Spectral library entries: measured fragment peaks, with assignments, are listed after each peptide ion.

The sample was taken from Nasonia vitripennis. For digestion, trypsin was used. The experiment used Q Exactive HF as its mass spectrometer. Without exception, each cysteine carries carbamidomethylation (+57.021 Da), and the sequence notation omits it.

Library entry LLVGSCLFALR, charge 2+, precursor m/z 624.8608
923.475:999 = y8
199.180:896 = a2
227.175:828 = b2
1022.543:780 = y9
120.081:468 = imm. F
136.076:266
129.102:265 = VG-CO internal
702.354:210
175.119:208 = y1
866.451:179 = y7
506.309:170 = y4
185.164:161 = LV-CO internal
779.422:160 = y6
619.393:136 = y5
110.071:84
213.159:81 = LV internal
359.239:79 = y3
458.234:75
605.304:74
351.680:73
157.097:68 = VG internal
288.202:67 = y2
207.112:64
147.113:62
102.055:62
157.133:62 = AL-CO internal
235.106:58
1135.624:56 = y10
502.770:52 = y9-H2O^2+
217.134:52
201.122:51
780.416:50
87.100:47
233.164:46
101.071:45
790.417:44
663.321:44
849.419:43
905.456:40 = y8-H2O
789.421:38
511.775:37 = y9^2+
185.128:37 = AL internal
104.053:36
130.086:36
243.134:33
677.339:33
818.447:33
173.129:33
762.394:32 = y6-NH3
143.118:31
171.113:31
453.235:31 = y8-H2O^2+
229.117:31
183.148:31
215.138:30
248.068:30 = SC internal
327.128:30
293.113:30
130.065:29
191.118:29
159.091:29
245.129:29
276.166:28
159.077:21
How sure: 99%

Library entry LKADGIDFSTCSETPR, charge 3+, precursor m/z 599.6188
543.283:999
129.102:988
589.293:860 = y5
441.269:783
749.323:616 = y6
514.803:596
136.076:589
486.293:500
881.532:451
850.372:374 = y7
734.333:370
713.381:351 = b7
988.505:348
649.355:330
171.112:297
272.171:292 = y2
574.331:287
901.384:278
175.119:272 = y1
373.219:251 = y3
223.108:233
502.262:223 = y4
873.491:222
687.418:221
1071.525:211
937.400:201 = y8
143.118:199
260.196:184
1085.558:177
760.389:175
864.502:174
536.267:170
227.102:168
213.086:163
147.113:160
827.402:156
235.107:148
777.410:146
484.242:146
775.393:143
133.043:139 = imm. C(cam)
974.471:138
860.452:130 = b8
242.186:127 = b2
534.279:124
183.149:121
255.145:118 = y2-NH3
286.143:118 = y5-H2O^2+
399.151:117
185.092:116
355.274:116
341.220:112
383.265:107
130.086:106
207.113:105
284.198:100
485.295:100
356.147:98
847.420:98
375.166:97 = y6^2+
584.362:96
809.389:95
218.114:94
874.478:93
How sure: 99%